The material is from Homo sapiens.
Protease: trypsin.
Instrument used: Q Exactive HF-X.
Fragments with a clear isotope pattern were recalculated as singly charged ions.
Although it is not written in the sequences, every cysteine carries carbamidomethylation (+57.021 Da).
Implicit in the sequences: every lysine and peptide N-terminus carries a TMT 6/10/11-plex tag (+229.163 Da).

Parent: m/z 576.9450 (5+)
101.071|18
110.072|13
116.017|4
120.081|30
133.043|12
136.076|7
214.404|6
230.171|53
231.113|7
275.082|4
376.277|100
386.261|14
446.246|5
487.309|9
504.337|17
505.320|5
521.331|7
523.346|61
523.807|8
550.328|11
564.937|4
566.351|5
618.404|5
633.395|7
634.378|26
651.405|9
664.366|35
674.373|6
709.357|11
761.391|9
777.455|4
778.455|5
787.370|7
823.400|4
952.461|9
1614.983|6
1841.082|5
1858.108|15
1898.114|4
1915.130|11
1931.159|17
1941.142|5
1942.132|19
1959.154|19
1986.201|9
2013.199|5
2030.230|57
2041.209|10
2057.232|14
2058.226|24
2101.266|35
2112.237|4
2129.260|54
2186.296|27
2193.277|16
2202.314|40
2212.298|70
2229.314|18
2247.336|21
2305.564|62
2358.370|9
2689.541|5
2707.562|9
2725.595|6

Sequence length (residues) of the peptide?
The peptide has 17 residues.

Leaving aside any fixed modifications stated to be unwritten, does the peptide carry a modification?
No, none.

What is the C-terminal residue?
K = lysine.

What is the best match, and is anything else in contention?
SELSDKKRPETVATQFK [secure]

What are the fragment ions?
y(1) 376.277
y(2) 523.346
y(3) 651.405
b(2) 446.246
b(5) 761.391
b(10) 1858.108
b(11) 1959.154
b(12) 2058.226
b(13) 2129.260
b(15) 2358.370
y(3)-H2O 633.395
y(3)-NH3 634.378
b(8)-NH3 1614.983
b(10)-NH3 1841.082
b(11)-H2O 1941.142
b(11)-NH3 1942.132
b(12)-NH3 2041.209
b(13)-NH3 2112.237
b(14)-H2O 2212.298
a(11) 1931.159
a(12) 2030.230
a(13) 2101.266
Imm-Q 101.071
Imm-F 120.081
cleaved tag 230.171